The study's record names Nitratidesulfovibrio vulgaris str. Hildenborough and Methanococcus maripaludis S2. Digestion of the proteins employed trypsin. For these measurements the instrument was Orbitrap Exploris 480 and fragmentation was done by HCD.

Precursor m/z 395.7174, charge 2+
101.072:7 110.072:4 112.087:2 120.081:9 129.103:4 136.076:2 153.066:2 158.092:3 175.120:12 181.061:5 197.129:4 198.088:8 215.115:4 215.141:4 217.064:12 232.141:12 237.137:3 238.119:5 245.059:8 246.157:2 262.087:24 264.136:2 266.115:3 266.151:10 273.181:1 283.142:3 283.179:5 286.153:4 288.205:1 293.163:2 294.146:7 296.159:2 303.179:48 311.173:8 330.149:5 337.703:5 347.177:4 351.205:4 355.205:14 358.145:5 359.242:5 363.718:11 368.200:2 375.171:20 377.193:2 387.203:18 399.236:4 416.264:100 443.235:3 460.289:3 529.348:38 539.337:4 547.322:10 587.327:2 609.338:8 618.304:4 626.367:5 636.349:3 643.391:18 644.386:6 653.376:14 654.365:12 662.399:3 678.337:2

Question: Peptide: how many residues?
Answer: The peptide is 7 residues long.

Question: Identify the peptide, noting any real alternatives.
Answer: M[+15.9949]NILAGR
ID confidence: very high

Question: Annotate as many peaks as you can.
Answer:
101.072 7 n/a
110.072 4 n/a
112.087 2 immonium R-NH3
120.081 9 n/a
129.103 4 n/a
136.076 2 n/a
153.066 2 n/a
158.092 3 y1-NH3
175.120 12 y1
181.061 5 n/a
197.129 4 n/a
198.088 8 b2-CH4SO
215.115 4 y2-NH3
215.141 4 n/a
217.064 12 n/a
232.141 12 y2
237.137 3 n/a
238.119 5 n/a
245.059 8 b2-NH3
246.157 2 n/a
262.087 24 b2
264.136 2 n/a
266.115 3 n/a
266.151 10 n/a
273.181 1 n/a
283.142 3 n/a
283.179 5 n/a
286.153 4 y3-NH3
288.205 1 n/a
293.163 2 n/a
294.146 7 n/a
296.159 2 n/a
303.179 48 y3
311.173 8 b3-CH4SO
330.149 5 n/a
337.703 5 n/a
347.177 4 a3
351.205 4 n/a
355.205 14 n/a
358.145 5 b3-NH3
359.242 5 n/a
363.718 11 prec-CH4SO++
368.200 2 n/a
375.171 20 b3
377.193 2 n/a
387.203 18 prec-NH3++
399.236 4 y4-NH3
416.264 100 y4
443.235 3 n/a
460.289 3 n/a
529.348 38 y5
539.337 4 n/a
547.322 10 n/a
587.327 2 n/a
609.338 8 n/a
618.304 4 n/a
626.367 5 y6-NH3
636.349 3 n/a
643.391 18 y6
644.386 6 n/a
653.376 14 n/a
654.365 12 n/a
662.399 3 n/a
678.337 2 n/a

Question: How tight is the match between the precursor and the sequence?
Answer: Theory gives m/z 395.7156; the error is then +4.5 ppm.

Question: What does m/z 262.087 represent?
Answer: It is b2 at m/z 262.087: the first 2 residues (MN), charge 1+.